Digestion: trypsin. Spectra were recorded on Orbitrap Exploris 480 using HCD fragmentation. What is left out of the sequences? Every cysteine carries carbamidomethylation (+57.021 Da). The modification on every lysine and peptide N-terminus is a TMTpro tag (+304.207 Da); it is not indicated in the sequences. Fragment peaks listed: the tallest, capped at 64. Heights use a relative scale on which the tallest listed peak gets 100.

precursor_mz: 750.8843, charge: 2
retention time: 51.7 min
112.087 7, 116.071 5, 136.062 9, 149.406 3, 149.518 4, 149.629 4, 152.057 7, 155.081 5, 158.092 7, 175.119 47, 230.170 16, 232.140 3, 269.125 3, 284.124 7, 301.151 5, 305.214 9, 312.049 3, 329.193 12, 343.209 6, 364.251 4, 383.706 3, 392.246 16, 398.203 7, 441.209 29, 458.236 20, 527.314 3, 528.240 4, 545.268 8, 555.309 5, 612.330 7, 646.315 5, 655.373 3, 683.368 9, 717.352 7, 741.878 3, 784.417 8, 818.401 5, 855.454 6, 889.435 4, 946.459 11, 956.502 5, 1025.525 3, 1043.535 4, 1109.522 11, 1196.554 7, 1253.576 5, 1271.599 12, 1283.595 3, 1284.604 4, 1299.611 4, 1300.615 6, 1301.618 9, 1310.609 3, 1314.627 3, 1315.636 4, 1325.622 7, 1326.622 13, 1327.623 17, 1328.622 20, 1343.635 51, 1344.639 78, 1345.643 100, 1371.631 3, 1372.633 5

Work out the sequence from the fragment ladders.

The precursor ion at m/z 750.8843 carries charge 2+, so its neutral mass is 1499.754 Da.

y series, read from the C-terminus, beginning at water plus a proton (19.018):
y1 175.119: +156.101 = R
y 458.236: +283.117 = possibly P + W (order not shown)
y 545.268: +87.032 = S
y 646.315: +101.047 = T
y 717.352: +71.037 = A
y 818.401: +101.049 = T
y 889.435: +71.034 = A
y 946.459: +57.024 = G
y 1109.522: +163.063 = Y
Interval from the last y ion to the full peptide (MH+): 391.24 = S with the terminal +304.21

b ions in order from the N-terminus, measured from a proton (1.007):
b1 392.246: +391.239 = S with the terminal +304.21
b2 555.309: +163.063 = Y
b3 612.330: +57.021 = G
b4 683.368: +71.038 = A
b5 784.417: +101.049 = T
b6 855.454: +71.037 = A
b7 956.502: +101.048 = T
b8 1043.535: +87.033 = S

So far the sequence reads SYGATATS<283.117>R, with masses in place of the unread parts.

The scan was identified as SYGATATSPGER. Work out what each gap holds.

PGE accounts for the 283.117 gap (calc. 283.117).
The whole peptide comes to 1499.754 Da, against 1499.754 measured.

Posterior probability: 99%
Matched peaks: 112.087 imm R-NH3 | 158.092 y1-NH3 | 175.119 y1 | 284.124 internal PGE | 301.151 internal GATA | 305.214 intact tag | 364.251 a1 | 392.246 b1 | 441.209 y4-NH3 | 458.236 y4 | 527.314 a2 | 528.240 y5-NH3 | 545.268 y5 | 555.309 b2 | 612.330 b3 | 646.315 y6 | 655.373 a4 | 683.368 b4 | 717.352 y7 | 741.878 p-H2O++ | 784.417 b5 | 818.401 y8 | 855.454 b6 | 889.435 y9 | 946.459 y10 | 956.502 b7 | 1025.525 b8-H2O | 1043.535 b8 | 1109.522 y11